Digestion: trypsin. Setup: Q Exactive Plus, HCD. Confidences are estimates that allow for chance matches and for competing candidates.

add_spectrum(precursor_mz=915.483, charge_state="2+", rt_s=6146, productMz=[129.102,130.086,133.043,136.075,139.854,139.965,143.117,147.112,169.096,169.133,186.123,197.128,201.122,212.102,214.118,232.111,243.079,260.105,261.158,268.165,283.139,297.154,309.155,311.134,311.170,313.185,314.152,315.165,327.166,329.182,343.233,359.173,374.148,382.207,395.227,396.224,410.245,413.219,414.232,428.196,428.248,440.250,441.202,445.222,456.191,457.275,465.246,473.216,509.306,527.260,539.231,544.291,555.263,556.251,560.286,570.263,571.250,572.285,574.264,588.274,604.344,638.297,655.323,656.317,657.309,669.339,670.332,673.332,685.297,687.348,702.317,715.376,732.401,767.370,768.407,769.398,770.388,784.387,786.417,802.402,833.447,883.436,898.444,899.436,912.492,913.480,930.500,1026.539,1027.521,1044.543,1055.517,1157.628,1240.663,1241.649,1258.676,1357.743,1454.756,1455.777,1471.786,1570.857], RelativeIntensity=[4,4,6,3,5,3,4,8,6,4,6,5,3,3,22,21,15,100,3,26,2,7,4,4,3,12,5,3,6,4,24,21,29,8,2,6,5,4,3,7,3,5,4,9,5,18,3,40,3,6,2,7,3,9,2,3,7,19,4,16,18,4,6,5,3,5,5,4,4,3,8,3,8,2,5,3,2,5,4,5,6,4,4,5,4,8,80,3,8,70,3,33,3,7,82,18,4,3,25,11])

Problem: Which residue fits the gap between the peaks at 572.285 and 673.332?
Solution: The separation is 101.047, consistent with threonine (T) at residue mass 101.048.

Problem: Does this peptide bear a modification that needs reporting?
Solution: Reportable modification: yes; carbamidomethylation on C2.

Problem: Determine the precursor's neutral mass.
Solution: Mass (neutral) 1828.951 Da, computed as (m/z − 1.00728) × 2.

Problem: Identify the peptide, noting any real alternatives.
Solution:
  VC[Carbamidomethyl]VNVTINPTQFNPVK (confident)

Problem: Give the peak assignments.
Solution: y1 at 147.112 | y3 at 343.233 | y4 at 457.275 | y5 at 604.344 | y6 at 732.401 | y7 at 833.447 | y8 at 930.500 | y9 at 1044.543 | y10 at 1157.628 | y11 at 1258.676 | y12 at 1357.743 | y13 at 1471.786 | y14 at 1570.857 | b2 at 260.105 | b3 at 359.173 | b4 at 473.216 | b5 at 572.285 | b6 at 673.332 | b7 at 786.417 | y1-18 at 129.102 | y1-17 at 130.086 | y4-17 at 440.250 | y6-17 at 715.376 | y8-18 at 912.492 | y8-17 at 913.480 | y9-18 at 1026.539 | y9-17 at 1027.521 | y11-18 at 1240.663 | y11-17 at 1241.649 | y13-17 at 1454.756 | b4-17 at 456.191 | b5-17 at 555.263 | b6-18 at 655.323 | b7-18 at 768.407 | b8-17 at 883.436 | a2 at 232.111 | a4 at 445.222 | a5 at 544.291 | internal-PV-28 at 169.133 | internal-VN-28 at 186.123 | internal-PV at 197.128 | internal-VT at 201.122 | internal-NP at 212.102 | internal-VN at 214.118 | internal-NVT-18 at 297.154 | internal-PTQ-18 at 309.155 | internal-NPV at 311.170 | internal-VNV at 313.185 | internal-NVT at 315.165 | internal-PTQ at 327.166 | internal-TIN at 329.182 | internal-C[Carbamidomethyl]VN at 374.148 | internal-VNVT at 414.232 | internal-NVTI at 428.248 | internal-PTQFN at 588.274 | imm C(cam) at 133.043

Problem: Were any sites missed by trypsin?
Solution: No missed cleavages.